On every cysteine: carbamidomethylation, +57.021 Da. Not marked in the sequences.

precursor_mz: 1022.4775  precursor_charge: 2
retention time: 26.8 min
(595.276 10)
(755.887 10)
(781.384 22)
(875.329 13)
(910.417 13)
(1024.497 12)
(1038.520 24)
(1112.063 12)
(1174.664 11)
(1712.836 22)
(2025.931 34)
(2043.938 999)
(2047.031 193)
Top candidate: SEDTTEETLKESFEGSVR - very likely
Precursor mass error: +6.1 ppm
Bonds covered: 4 of 17
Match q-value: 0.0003
Source protein: Nucleolin (Ncl, P09405)
Position in protein: 577-594
Species: Mus musculus
Order not shown by the fragments: S1-D3, T4-L9, S12-R18
Fragment matches:
(595.276 10) = ?
(755.887 10) = ?
(781.384 22) = y7
(875.329 13) = b8-H2O
(910.417 13) = y8
(1024.497 12) = ?
(1038.520 24) = y9
(1112.063 12) = ?
(1174.664 11) = ?
(1712.836 22) = y15
(2025.931 34) = ?
(2043.938 999) = parent
(2047.031 193) = ?

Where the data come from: Sampled organism(s): Mus musculus. Sample details: material: bone marrow myeloma cells; treatment: immunoprecipitation with anti-YBX1 antibody; extract: YBX1 immunoprecipitate, in-gel trypsin digest. Proteins were proteolysed with trypsin. Acquisition details: instrument Q Exactive HF, fragmentation CID.